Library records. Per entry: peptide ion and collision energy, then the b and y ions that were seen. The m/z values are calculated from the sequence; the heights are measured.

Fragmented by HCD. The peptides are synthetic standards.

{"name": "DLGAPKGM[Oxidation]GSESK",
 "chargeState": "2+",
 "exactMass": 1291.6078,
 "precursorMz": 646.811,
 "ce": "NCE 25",
 "msms": [[234.1448,50.0,"y2"],[286.1397,75.0,"b3"],[357.1768,50.0,"b4"],[468.7264,75.0,"y9++"],[532.7557,75.0,"y11++"],[589.2977,75.0,"y12++"],[936.4455,100.0,"y9"]]}

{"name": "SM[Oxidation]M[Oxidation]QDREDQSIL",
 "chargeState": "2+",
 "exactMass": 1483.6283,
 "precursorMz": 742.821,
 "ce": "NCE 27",
 "msms": [[132.1019,3.2,"y1"],[235.0747,14.3,"b2"],[245.1860,20.6,"y2"],[332.2180,3.2,"y3"],[382.1101,4.8,"b3"],[460.2766,1.6,"y4"],[510.1687,3.2,"b4"],[513.1868,11.1,"b8++"],[577.2161,46.0,"b9++"],[620.7321,100.0,"b10++"],[625.1956,3.2,"b5"],[677.2741,9.5,"b11++"],[781.2968,4.8,"b6"],[860.4472,1.6,"y7"],[910.3394,4.8,"b7"],[975.4742,3.2,"y8"],[1025.3663,11.1,"b8"],[1103.5327,3.2,"y9"],[1153.4248,14.3,"b9"],[1240.4569,27.0,"b10"],[1250.5681,6.3,"y10"],[1353.5409,1.6,"b11"]]}

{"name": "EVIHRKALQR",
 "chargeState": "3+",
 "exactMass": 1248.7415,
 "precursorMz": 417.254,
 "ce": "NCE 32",
 "msms": [[175.1190,22.0,"y1"],[229.1183,6.0,"b2"],[303.1775,5.0,"y2"],[386.2510,29.0,"y6++"],[416.2616,12.0,"y3"],[454.7805,92.0,"y7++"],[487.2987,14.0,"y4"],[511.3225,100.0,"y8++"],[560.8568,12.0,"y9++"],[615.3937,15.0,"y5"]]}

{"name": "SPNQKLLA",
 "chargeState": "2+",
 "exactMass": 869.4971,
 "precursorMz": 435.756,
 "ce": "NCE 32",
 "msms": [[185.0921,42.5,"b2"],[203.1390,66.7,"y2"],[278.1479,6.9,"b5++"],[299.1350,8.0,"b3"],[334.6899,21.8,"b6++"],[391.2320,8.0,"b7++"],[392.2398,93.1,"y7++"],[427.1936,28.7,"b4"],[444.3181,27.6,"y4"],[555.2885,49.4,"b5"],[572.3766,12.6,"y5"],[668.3726,100.0,"b6"],[686.4196,32.2,"y6"],[781.4567,8.0,"b7"]]}

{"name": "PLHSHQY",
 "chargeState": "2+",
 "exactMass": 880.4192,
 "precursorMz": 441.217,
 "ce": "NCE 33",
 "msms": [[182.0812,39.0,"y1"],[211.1441,29.0,"b2"],[286.6506,10.0,"b5++"],[310.1397,23.0,"y2"],[336.1484,38.0,"y5++"],[348.2030,20.0,"b3"],[350.6799,34.0,"b6++"],[392.6905,24.0,"y6++"],[435.2350,21.0,"b4"],[447.1987,54.0,"y3"],[534.2307,49.0,"y4"],[572.2939,37.0,"b5"],[671.2896,100.0,"y5"],[700.3525,14.0,"b6"],[784.3737,39.0,"y6"]]}

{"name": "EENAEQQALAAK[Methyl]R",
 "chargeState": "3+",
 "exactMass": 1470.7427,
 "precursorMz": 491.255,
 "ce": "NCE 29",
 "msms": [[175.1190,7.0,"y1"],[230.1555,5.0,"y4++"],[259.0925,9.0,"b2"],[286.6976,4.0,"y5++"],[317.2296,2.0,"y2"],[322.2161,12.0,"y6++"],[373.1354,1.0,"b3"],[386.2454,20.0,"y7++"],[388.2667,4.0,"y3"],[444.1725,1.0,"b4"],[450.2747,57.0,"y8++"],[459.3038,12.0,"y4"],[514.7960,100.0,"y9++"],[550.3146,78.0,"y10++"],[572.3879,10.0,"y5"],[607.3360,97.0,"y11++"],[643.4250,12.0,"y6"],[671.8573,9.0,"y12++"],[771.4835,9.0,"y7"],[899.5421,4.0,"y8"],[1028.5847,1.0,"y9"]]}

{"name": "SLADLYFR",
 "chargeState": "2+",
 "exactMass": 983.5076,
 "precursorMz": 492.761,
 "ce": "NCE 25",
 "msms": [[175.1190,1.0,"y1"],[201.1234,37.0,"b2"],[272.1605,6.0,"b3"],[322.1874,4.0,"y2"],[387.1874,4.0,"b4"],[392.7030,1.0,"y6++"],[449.2451,3.0,"y7++"],[485.2507,14.0,"y3"],[500.2715,2.0,"b5"],[598.3348,14.0,"y4"],[713.3617,29.0,"y5"],[784.3988,100.0,"y6"]]}